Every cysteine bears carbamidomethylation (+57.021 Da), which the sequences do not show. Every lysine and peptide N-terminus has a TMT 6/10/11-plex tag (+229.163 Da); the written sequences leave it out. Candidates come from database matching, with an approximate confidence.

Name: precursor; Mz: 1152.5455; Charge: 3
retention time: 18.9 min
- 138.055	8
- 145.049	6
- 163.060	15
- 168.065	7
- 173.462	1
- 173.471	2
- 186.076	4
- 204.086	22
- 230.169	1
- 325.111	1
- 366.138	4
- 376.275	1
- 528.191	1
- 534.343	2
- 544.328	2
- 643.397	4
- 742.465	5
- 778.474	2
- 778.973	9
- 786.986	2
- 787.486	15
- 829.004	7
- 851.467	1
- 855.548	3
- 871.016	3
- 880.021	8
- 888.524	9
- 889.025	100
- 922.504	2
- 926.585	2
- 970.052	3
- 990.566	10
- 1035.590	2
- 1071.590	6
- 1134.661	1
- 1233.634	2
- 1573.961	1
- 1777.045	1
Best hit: SLNVVLANGTK, glycosylated (about 1882 Da of glycan, composition uncertain)
Reliability: 90%
Other contenders: n/a
Fragment assignments: HexNAc fragment at 138.055, HexNAc-2H2O at 168.065, HexNAc-H2O at 186.076, HexNAc at 204.086, intact tag at 230.169, HexHexNAc at 366.138, y1 at 376.275, Hex2HexNAc at 528.191, y3 at 534.343, b3 at 544.328, b4 at 643.397, b5 at 742.465, Y0^2 at 787.486, b6 at 855.548, Y1^2 at 889.025, b7 at 926.585, Y2^2 at 990.566, Y3^2 at 1071.590, Y5^2 at 1233.634, Y0 at 1573.961, Y1 at 1777.045

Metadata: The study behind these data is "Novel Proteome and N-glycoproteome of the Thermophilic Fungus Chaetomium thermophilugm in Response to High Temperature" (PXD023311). Taxonomy: Thermochaetoides thermophila. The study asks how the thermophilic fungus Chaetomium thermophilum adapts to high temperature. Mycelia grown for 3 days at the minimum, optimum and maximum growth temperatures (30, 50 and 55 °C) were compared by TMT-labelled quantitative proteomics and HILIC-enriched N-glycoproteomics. Sample conditions: strain: CGMCC 3.17990; material: mycelium; medium: CCM medium; time: 3 days growth; temperature: 30, 50 and 55 °C mixed in one TMT set; fraction: 1. The protease here was trypsin. Fragment spectra were generated by HCD and measured on Q Exactive Plus.